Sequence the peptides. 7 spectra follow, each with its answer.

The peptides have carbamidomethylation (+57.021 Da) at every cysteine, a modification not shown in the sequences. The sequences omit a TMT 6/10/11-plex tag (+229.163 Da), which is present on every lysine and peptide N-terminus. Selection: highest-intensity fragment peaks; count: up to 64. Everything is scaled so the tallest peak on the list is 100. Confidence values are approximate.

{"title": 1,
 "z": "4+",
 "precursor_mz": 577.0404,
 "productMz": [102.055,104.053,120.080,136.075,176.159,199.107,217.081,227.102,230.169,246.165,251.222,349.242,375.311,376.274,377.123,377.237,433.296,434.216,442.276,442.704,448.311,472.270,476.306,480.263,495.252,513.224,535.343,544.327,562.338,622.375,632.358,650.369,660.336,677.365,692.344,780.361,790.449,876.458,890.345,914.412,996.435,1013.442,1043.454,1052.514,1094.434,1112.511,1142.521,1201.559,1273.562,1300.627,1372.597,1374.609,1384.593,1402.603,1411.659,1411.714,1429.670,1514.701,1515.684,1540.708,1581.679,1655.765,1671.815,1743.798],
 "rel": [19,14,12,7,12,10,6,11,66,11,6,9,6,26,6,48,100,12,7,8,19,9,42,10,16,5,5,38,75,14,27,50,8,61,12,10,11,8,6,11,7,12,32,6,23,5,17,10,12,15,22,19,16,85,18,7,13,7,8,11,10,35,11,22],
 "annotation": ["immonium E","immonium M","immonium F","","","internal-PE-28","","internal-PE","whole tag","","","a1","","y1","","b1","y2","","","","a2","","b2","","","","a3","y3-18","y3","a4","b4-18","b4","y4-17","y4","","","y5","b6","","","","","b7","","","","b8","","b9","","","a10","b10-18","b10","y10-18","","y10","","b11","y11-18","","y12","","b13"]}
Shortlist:
- FVSSPEEVMEIIDEGK + a calcium ion in place of two protons (+37.947 Da) (site open) - 90%
Species: Nematostella vectensis; Measured neutral mass: 2304.132 Da

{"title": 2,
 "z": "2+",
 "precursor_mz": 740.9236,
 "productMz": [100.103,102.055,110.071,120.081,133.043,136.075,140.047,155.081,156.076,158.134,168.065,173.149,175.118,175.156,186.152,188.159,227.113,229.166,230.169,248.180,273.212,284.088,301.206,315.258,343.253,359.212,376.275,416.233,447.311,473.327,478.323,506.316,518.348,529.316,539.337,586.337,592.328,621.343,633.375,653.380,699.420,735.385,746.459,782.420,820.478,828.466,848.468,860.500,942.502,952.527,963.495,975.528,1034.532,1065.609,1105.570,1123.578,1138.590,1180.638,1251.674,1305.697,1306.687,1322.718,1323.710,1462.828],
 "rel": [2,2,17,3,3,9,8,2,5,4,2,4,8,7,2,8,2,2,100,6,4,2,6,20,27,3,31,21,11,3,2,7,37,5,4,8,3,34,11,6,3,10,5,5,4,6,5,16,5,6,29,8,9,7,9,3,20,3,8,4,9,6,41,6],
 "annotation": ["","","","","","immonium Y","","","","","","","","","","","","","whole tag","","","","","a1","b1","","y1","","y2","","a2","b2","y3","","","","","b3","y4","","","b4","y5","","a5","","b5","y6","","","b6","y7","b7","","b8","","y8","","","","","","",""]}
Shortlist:
- IYDNLDAAK - 99%
PTMs: only the fixed ones; Species: Nematostella vectensis; Measured neutral mass: 1479.833 Da

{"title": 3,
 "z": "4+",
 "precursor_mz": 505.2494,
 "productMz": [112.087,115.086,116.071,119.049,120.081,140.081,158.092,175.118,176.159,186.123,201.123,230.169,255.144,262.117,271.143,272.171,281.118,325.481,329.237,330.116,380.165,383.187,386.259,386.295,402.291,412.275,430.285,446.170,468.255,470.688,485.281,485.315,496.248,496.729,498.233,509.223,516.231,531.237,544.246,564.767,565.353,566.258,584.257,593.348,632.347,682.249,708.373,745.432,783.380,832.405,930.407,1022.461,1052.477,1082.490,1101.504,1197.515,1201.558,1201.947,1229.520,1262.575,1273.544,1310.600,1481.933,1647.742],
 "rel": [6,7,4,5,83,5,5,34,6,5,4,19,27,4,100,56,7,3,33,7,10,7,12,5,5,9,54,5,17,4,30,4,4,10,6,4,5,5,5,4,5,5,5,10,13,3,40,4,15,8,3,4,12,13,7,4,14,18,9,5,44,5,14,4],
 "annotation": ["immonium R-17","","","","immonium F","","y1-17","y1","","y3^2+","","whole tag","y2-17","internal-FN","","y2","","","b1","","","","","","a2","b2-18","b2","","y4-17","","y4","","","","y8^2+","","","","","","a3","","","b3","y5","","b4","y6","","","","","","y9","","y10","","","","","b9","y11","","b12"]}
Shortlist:
- VTYDLDSPDLFNVPR + a calcium ion in place of two protons (+37.947 Da) (site open) - 90%
Species: Nematostella vectensis; Measured neutral mass: 2016.968 Da

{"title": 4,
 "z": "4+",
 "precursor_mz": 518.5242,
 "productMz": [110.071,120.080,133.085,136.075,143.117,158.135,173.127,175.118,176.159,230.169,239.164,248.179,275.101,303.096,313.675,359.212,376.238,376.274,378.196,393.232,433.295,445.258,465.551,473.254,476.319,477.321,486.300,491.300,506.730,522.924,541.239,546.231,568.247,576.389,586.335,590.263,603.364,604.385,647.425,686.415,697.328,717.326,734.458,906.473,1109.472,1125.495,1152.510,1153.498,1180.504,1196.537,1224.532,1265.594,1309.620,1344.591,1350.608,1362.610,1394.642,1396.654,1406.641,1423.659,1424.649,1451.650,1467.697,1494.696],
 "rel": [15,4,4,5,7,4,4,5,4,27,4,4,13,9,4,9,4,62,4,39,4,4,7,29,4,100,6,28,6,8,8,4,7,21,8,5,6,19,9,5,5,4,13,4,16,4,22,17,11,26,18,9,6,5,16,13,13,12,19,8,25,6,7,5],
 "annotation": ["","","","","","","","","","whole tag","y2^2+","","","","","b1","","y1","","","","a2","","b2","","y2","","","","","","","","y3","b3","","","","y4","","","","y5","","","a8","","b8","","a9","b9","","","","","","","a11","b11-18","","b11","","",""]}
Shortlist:
- ENINATENAISAVTK and a calcium ion in place of two protons (+37.947 Da), position not fixed by the fragments - 90%
Species: Nematostella vectensis; Measured neutral mass: 2070.068 Da

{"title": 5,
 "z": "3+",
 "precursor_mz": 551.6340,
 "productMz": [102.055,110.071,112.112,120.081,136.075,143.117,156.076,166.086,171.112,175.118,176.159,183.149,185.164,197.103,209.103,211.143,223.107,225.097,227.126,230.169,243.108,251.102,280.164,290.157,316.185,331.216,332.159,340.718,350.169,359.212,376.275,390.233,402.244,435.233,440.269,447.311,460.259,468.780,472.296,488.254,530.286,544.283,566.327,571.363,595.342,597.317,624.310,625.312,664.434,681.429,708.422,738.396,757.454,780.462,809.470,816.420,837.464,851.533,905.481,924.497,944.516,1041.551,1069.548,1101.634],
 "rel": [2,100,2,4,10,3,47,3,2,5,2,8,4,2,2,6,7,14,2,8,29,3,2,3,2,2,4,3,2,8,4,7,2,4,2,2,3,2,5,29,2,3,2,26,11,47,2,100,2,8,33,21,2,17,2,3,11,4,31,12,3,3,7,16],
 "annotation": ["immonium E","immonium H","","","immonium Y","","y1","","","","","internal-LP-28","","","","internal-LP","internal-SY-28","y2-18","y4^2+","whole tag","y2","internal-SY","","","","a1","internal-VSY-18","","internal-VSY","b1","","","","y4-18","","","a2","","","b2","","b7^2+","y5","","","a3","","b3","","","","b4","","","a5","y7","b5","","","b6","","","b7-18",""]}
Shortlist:
- EEHIVSYLPLSH - 99%
PTMs: only the fixed ones; Species: Nematostella vectensis; Measured neutral mass: 1651.880 Da

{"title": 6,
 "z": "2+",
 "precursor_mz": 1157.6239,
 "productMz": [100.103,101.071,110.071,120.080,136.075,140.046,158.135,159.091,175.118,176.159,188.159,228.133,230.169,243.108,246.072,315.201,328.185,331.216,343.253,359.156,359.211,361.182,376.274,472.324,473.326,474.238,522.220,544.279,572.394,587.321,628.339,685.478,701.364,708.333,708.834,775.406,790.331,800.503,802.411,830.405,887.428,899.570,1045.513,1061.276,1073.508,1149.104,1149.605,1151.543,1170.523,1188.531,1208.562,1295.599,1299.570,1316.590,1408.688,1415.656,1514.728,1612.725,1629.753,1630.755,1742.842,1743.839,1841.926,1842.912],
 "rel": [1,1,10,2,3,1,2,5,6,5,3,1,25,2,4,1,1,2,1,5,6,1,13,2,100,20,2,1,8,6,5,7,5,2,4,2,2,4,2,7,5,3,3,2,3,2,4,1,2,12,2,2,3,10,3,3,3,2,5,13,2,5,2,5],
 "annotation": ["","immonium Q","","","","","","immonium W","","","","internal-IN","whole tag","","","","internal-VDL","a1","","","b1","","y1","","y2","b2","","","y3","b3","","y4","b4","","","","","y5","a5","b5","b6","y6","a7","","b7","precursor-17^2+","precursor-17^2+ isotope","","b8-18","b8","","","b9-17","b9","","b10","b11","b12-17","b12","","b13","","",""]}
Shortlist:
- EDINEGWN[Deamidated]QVVDLVPK - 98%
PTMs: deamidation on N8; Species: Nematostella vectensis; Measured neutral mass: 2313.233 Da

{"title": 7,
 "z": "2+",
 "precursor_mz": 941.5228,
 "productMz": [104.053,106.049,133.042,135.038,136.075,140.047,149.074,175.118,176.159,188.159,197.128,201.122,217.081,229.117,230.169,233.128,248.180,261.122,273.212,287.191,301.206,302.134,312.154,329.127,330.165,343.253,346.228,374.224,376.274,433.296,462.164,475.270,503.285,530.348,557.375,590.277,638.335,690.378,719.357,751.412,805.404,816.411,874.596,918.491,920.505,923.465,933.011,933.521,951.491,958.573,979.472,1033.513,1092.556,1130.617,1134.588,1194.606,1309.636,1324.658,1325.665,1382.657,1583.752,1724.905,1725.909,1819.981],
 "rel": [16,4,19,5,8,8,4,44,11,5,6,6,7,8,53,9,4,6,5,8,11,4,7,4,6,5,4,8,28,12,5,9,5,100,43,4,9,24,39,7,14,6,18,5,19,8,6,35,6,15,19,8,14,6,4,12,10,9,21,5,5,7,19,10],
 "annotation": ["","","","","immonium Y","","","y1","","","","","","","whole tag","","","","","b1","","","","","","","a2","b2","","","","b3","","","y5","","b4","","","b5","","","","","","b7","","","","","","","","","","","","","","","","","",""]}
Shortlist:
- GSTYLGDTAIDGILVR isolated at M+2 - 99%
PTMs: only the fixed ones; Species: Nematostella vectensis; Measured neutral mass: 1881.031 Da (M+2 peak)

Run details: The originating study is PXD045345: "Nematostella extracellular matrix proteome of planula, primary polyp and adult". Sample species: Nematostella vectensis. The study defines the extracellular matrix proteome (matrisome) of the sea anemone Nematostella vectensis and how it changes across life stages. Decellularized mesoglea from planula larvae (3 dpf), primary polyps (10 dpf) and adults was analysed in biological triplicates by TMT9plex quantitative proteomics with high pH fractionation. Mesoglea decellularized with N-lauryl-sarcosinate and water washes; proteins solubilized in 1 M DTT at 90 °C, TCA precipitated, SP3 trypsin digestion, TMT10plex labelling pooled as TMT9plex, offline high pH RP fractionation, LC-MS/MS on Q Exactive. Protease used: trypsin. Acquisition instrument: Q Exactive.